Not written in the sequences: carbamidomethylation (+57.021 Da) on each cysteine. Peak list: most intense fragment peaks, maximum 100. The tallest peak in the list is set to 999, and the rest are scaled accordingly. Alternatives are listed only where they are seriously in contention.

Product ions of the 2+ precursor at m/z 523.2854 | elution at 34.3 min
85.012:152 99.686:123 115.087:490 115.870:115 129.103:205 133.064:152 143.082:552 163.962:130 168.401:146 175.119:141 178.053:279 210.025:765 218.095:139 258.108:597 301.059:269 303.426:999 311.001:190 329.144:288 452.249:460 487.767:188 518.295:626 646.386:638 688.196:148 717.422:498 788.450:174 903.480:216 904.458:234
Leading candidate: AADAAKTLER
Certainty: 0.99
PTMs: none
From protein: AAA+ ATPase domain-containing protein (Dvir\GJ23507, B4LWT4)
Species: Drosophila virilis
Precursor neutral mass: 1044.556 Da
Residues the ladder does not order: T7-E9
Matched peaks:
m/z 175.119: y1
m/z 518.295: y4
m/z 646.386: y5
m/z 717.422: y6
m/z 788.450: y7
m/z 903.480: y8
m/z 452.249: y8++
m/z 487.767: y9++
m/z 143.082: b2
m/z 258.108: b3
m/z 329.144: b4
m/z 115.087: a2

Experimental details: The sample material stems from Drosophila virilis. Experimental condition: treatment: FLAG pull-down of MSL2vir-FLAG; extract: anti-FLAG affinity purification, on-bead tryptic digest. The peptides result from digestion with trypsin. Peptides were fragmented with HCD and the spectra were recorded on Q Exactive HF.